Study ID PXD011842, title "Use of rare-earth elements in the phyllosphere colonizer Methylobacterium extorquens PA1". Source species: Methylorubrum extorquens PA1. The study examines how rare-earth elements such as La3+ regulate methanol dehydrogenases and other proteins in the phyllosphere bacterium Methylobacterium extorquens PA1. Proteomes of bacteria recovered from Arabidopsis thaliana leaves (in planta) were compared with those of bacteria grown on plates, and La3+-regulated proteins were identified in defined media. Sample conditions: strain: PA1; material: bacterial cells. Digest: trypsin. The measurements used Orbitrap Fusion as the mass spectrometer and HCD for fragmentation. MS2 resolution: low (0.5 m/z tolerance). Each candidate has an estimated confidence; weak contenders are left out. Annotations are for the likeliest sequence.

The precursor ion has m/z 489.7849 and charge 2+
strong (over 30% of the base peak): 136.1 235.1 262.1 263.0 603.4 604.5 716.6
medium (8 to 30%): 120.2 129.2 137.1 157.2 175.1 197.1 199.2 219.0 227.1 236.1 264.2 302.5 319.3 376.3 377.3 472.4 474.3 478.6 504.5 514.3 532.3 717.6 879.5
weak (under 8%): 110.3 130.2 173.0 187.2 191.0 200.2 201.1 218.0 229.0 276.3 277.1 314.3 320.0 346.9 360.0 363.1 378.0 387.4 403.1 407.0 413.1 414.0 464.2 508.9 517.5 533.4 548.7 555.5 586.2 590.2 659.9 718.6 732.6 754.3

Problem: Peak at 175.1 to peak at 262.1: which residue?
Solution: The separation is 87.0, consistent with serine (S) at residue mass 87.0.

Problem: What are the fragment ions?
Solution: y1 175.1, y2 262.1, y3 377.3, y5 603.4, y5 2+ 302.5, y6 716.6, y7 879.5, b2 263.0, b3 376.3, y1-H2O 157.2, a2 235.1, y4-H2O or b4-NH3 472.4, immonium Y 136.1, y6 isotope 717.6

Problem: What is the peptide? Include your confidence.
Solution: VYLLIDSR
Est. probability: 0.99

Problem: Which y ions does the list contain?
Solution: y1, y2, y3, y5, y6 and y7.

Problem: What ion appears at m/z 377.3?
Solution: m/z 377.3 represents y3, namely the last 3 residues (DSR), charge 1+.

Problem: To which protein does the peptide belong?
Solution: Probable GTP-binding protein EngB (engB, A0A1S1P049), residues 128 to 135.

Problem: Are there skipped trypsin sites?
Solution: No, none.